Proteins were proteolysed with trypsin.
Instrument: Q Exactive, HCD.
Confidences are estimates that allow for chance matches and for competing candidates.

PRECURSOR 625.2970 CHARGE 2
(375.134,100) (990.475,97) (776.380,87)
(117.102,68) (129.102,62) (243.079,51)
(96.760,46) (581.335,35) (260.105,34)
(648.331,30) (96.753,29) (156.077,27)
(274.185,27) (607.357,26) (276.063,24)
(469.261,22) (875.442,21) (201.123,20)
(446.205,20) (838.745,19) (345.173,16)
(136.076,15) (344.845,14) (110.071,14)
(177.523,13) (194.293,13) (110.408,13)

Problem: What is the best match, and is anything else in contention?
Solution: VC[+57.0215]DVQSTGEVR 0.99

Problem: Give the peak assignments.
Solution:
260.105: b2
274.185: y2
276.063: C[+57.0215]D internal
375.134: b3
648.331: y6
776.380: y7
875.442: y8
990.475: y9

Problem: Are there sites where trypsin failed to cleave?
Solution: Missed cleavages: none.

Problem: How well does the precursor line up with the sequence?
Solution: Calculated m/z 625.2957 implies an error of +2.1 ppm.

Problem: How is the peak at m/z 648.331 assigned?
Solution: m/z 648.331, ion y6, the last 6 residues (STGEVR), charge 1+.

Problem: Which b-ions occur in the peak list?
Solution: b2 and b3.